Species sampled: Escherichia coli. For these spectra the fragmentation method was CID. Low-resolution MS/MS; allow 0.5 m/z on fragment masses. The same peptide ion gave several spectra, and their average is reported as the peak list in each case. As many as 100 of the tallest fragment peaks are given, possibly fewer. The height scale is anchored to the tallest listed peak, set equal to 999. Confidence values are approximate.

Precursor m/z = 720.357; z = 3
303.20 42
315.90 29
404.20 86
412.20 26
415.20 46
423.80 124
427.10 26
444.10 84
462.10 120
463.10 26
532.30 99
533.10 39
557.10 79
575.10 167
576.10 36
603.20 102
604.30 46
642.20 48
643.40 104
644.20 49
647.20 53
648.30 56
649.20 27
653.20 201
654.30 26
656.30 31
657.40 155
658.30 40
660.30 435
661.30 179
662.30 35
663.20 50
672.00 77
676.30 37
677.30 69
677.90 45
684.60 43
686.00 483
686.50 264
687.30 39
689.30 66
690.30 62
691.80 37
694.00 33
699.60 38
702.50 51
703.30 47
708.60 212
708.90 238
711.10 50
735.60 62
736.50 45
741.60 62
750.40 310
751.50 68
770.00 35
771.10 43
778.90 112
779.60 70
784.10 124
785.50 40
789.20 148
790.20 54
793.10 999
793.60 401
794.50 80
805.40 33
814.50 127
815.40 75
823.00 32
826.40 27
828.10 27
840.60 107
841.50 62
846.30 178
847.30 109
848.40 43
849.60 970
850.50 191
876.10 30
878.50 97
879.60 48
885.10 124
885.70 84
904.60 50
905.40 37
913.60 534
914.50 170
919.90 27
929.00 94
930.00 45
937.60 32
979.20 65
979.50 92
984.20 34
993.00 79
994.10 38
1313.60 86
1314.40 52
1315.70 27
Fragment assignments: 303.20: y2, 404.20: y3, 423.80: y7(2+), 444.10: b5-H2O, 462.10: b5, 463.10: b5 13C, 532.30: y4, 557.10: b6-H2O, 575.10: b6, 576.10: b6 13C, 603.20: y5, 604.30: y5 13C, 642.20: y6-H2O, 653.20: y18(3+), 657.40: b13(2+), 660.30: y6, 661.30: y6 13C, 686.00: y12(2+), 750.40: b14(2+), 778.90: b15(2+), 789.20: b8, 790.20: b8 13C, 793.10: y14(2+), 814.50: b16(2+), 846.30: y7, 847.30: y7 13C, 849.60: y15(2+), 878.50: b17(2+), 885.10: y16(2+), 913.60: y17(2+), 929.00: b18(2+), 979.50: y18(2+), 993.00: b19(2+), 1313.60: b13, 1314.40: b13 13C
Sequences that fit:
1. DSMGAIDVPADKLWGAQTQR, 99%
PTMs: none | Formula: C92H147N27O31S | Theoretical neutral mass: 2158.0477 Da | Protein: Fumarate hydratase class II (fumC, P05042) | Taxon: Escherichia coli | Order not shown by the fragments: D1-S2, D7-V8, P9-L13